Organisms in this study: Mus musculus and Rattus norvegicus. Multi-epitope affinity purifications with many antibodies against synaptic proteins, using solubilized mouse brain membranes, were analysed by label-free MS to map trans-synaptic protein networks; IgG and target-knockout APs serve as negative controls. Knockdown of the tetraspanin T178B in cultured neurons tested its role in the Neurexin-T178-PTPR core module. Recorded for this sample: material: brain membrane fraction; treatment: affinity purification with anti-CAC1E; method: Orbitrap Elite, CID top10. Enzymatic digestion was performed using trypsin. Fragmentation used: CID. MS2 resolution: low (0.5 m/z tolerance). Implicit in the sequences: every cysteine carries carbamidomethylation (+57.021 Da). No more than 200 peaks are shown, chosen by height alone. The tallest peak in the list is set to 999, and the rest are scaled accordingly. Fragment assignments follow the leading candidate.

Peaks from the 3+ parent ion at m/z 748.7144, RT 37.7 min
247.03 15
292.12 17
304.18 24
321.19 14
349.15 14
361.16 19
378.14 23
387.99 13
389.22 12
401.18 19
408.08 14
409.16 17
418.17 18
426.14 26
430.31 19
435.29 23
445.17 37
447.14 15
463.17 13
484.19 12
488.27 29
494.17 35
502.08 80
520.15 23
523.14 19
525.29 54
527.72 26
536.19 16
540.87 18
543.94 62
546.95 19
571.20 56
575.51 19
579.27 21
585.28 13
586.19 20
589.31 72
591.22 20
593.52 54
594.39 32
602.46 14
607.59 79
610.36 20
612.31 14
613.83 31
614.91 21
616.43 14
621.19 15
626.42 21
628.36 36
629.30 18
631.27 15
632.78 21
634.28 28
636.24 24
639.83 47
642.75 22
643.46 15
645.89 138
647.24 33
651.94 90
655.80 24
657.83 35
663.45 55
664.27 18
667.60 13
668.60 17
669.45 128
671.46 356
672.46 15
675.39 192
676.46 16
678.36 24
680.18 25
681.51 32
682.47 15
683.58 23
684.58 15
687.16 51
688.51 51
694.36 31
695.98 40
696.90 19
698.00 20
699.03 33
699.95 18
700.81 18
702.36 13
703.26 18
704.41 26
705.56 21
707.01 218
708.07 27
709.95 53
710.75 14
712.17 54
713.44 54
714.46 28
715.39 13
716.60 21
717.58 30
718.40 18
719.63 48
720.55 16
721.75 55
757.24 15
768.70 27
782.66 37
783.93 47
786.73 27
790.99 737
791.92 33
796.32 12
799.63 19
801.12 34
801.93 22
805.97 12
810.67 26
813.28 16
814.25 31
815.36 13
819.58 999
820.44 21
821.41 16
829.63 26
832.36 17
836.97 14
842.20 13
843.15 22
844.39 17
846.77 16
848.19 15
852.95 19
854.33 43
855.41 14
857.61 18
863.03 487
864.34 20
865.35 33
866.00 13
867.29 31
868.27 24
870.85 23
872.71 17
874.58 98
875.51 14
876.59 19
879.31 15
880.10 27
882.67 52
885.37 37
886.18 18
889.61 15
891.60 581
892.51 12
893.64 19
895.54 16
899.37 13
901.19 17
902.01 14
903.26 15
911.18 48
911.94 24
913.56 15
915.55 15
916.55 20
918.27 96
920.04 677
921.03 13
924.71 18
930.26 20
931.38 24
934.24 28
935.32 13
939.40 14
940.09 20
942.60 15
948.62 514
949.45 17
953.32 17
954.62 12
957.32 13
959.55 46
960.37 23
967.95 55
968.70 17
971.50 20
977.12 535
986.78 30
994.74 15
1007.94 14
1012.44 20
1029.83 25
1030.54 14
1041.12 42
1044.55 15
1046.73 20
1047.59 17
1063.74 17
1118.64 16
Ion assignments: 671.46 = y16^2+, 707.01 = y17^2+, 790.99 = y19^2+, 819.58 = y20^2+, 863.03 = y21^2+, 891.60 = y22^2+, 920.04 = y23^2+, 948.62 = y24^2+, 977.12 = y25^2+, 651.94 = y25^3+, 675.39 = y26^3+, 520.15 = b7, 645.89 = y25-H2O^3+, 669.45 = y26-H2O^3+, 502.08 = b7-H2O
Candidate peptides:
1) YGAGGGGSGPAAGVVVGAAGGR[Methyl]GAGGSR	75%